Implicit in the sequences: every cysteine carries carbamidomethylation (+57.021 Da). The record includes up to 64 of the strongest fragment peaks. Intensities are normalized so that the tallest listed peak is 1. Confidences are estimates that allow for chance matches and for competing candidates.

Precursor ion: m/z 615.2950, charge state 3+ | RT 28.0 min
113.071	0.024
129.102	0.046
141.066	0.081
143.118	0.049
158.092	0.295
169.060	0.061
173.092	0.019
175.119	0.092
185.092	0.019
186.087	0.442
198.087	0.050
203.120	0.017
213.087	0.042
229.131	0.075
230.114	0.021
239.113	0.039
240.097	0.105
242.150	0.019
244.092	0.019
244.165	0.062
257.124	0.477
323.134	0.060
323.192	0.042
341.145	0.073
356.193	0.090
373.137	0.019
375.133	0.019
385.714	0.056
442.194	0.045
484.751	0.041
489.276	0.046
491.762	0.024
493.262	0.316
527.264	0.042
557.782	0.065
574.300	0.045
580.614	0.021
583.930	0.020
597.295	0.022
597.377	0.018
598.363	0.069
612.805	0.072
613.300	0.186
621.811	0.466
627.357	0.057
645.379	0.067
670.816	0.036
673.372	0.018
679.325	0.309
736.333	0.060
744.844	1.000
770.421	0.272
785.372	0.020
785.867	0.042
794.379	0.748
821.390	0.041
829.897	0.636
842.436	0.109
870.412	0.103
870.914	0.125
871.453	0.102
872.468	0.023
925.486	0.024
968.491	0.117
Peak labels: 175.119 y(1) +R | 489.276 y(4) +TVN | 645.379 y(5) +R | 323.192 y(5)^2+ | 493.262 y(9)^2+ | 557.782 y(10)^2+ +E | 621.811 y(11)^2+ +Q | 679.325 y(12)^2+ +D | 744.844 y(13)^2+ +M | 794.379 y(14)^2+ +V | 829.897 y(15)^2+ +A | 186.087 b(2) +NA | 257.124 b(3) +A | 356.193 b(4) +V | 968.491 y(9)-NH3 | 484.751 y(9)-NH3^2+ | 612.805 y(11)-H2O^2+ | 613.300 y(11)-NH3^2+ | 670.816 y(12)-NH3^2+ | 736.333 y(13)-NH3^2+ | 785.372 y(14)-H2O^2+ | 785.867 y(14)-NH3^2+ | 821.390 y(15)-NH3^2+ | 169.060 b(2)-NH3 | 239.113 b(3)-H2O | 240.097 b(3)-NH3 | 158.092 a(2) | 229.131 a(3) | 242.150 int(AAV) | 244.092 int(DQ) | 341.145 int(PAGD) | 373.137 int(DQE) | 375.133 int(MDQ)
Sequences that fit:
#1 NAAVMDQEPAGDRTVNR [confident]
Elemental formula: C73H122N26O28S | Calculated mass: 1842.8643 Da | Mass error: -0.6 ppm | Intensity explained: 78% | Residues the ladder does not order: N1-A2, P9-D12, T14-N16

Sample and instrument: Derived from Homo sapiens. Enzyme used for proteolysis: trypsin. The method of fragmentation was HCD.